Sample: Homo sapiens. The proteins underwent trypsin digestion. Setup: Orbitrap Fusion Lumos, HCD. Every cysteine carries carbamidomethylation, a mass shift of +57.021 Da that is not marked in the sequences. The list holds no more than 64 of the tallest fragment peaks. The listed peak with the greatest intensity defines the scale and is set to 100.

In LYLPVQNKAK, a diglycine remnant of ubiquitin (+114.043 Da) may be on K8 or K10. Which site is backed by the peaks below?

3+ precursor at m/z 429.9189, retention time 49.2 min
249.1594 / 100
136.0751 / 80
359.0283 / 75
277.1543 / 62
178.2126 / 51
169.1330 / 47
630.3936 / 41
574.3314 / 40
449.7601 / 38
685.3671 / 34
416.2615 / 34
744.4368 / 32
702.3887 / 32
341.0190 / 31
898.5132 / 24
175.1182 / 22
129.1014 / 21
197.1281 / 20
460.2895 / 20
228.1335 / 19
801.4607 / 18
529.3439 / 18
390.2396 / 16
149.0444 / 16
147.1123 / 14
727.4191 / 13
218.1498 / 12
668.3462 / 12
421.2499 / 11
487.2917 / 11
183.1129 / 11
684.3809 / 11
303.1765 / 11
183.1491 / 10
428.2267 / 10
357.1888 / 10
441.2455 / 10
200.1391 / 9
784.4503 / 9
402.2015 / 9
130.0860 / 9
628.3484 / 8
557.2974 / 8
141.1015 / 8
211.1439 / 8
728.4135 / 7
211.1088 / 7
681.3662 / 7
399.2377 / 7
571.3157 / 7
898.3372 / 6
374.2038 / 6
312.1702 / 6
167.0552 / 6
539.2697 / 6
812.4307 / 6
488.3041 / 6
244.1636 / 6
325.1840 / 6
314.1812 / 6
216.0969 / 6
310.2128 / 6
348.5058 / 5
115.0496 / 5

The modification is located at K8, i.e. LYLPVQNK(gg)AK. Putting the modification on K8 matches y1 at 147.1123, y2 at 218.1498 and b9 2+ at 571.3157; putting it on K10 does not.

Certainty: firm, 99%
Assignments: 147.11 y1 | 218.15 y2 | 460.29 y3 | 574.33 y4 | 702.39 y5 | 801.46 y6 | 898.51 y7 | 449.76 y7 2+ | 277.15 b2 | 390.24 b3 | 487.29 b4 | 571.32 b9 2+ | 129.10 y1-H2O | 130.09 y1-NH3 | 200.14 y2-H2O | 557.30 y4-NH3 | 685.37 y5-NH3 | 441.25 y7-NH3 2+ | 249.16 a2 | 169.13 int. PV-CO | 183.15 int. LP-CO | 197.13 int. PV | 211.14 int. LP | 228.13 int. VQ | 310.21 int. LPV | 314.18 int. K(gg)A | 357.19 int. NK(gg) | 428.23 int. NK(gg)A | 681.37 int. PVQNK(gg) | 136.08 imm(Y)